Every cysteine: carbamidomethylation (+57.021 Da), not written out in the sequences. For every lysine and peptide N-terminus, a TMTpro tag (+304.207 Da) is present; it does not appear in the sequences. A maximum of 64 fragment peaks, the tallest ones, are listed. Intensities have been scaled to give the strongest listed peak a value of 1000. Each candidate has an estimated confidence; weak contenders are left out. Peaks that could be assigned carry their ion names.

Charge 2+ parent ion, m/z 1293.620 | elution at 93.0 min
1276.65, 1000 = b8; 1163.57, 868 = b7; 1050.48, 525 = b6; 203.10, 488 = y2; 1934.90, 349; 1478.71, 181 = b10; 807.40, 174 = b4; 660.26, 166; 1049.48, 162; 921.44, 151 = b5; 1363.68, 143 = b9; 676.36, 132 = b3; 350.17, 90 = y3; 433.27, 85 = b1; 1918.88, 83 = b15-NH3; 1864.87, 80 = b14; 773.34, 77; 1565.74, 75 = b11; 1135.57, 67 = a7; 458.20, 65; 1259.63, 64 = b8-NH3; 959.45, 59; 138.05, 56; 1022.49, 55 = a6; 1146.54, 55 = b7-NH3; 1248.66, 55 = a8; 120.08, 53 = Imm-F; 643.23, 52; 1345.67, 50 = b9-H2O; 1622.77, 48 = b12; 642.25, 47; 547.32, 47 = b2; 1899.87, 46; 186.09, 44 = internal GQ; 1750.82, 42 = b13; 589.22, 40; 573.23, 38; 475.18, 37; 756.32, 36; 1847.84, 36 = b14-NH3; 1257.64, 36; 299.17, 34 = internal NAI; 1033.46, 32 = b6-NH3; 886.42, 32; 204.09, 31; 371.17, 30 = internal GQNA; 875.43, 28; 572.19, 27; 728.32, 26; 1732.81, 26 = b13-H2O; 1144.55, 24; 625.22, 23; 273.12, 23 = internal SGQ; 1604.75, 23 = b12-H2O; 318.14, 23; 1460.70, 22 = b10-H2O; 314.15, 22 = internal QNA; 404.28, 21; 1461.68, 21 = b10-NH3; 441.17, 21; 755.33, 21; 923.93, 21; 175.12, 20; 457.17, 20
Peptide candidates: {"QNEMNELISDSGQNAITSFPS": 0.99}
Mods: only the fixed ones
Bonds covered: 16 of 20
Protein: Gap junction protein (Gjb6, A6KHB2)

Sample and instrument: The analysed material came from Rattus norvegicus. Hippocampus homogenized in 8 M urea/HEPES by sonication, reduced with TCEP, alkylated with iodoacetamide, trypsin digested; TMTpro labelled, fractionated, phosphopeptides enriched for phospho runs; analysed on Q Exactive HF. Recorded for this sample: material: hippocampus; time: aged (70 weeks old at start); tmt mix: ethanol gavage and water gavage rats; fraction: 15. Protease used: trypsin. Instrument used: Q Exactive HF.